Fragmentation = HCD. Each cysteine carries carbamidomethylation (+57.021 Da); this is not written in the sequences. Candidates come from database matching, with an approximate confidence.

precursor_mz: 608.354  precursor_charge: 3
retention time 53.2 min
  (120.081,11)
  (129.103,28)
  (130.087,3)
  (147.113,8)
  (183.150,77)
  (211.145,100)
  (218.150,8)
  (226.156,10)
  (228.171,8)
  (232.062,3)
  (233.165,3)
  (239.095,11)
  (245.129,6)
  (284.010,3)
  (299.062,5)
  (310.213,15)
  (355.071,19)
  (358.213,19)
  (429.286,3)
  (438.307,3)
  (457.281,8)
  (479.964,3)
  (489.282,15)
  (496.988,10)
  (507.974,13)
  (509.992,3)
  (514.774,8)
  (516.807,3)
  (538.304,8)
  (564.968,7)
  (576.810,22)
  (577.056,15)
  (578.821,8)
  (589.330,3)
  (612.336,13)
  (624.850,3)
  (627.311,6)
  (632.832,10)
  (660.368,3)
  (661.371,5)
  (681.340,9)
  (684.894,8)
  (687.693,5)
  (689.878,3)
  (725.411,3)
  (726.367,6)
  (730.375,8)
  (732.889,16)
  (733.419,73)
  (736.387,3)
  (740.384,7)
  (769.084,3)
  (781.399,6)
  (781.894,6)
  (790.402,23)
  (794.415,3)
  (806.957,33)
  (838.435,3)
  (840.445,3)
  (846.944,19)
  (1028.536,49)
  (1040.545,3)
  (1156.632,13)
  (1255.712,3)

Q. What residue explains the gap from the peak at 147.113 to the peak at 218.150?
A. A gap of 71.037 fits alanine (A), residue mass 71.037.

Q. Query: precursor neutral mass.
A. 1822.040 Da, from (m/z − 1.00728) × 3.

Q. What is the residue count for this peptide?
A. Peptide length = 16 residues.

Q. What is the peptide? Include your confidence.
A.
1. PLFPLVKPHINFMAAK 99%

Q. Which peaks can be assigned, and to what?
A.
- 147.11: y1+
- 218.15: y2+
- 681.34: y6+
- 1028.54: y9+
- 514.77: y9++
- 1156.63: y10+
- 578.82: y10++
- 684.89: y12++
- 733.42: y13++
- 489.28: y13+++
- 806.96: y14++
- 538.30: y14+++
- 211.15: b2+
- 358.21: b3+
- 129.10: y1-H2O+
- 130.09: y1-NH3+
- 183.15: a2+
- 226.16: KP internal
- 228.17: VK internal
- 245.13: FP internal
- 310.21: PLV internal
- 438.31: PLVK internal
- 457.28: FPLV internal
- 120.08: imm. F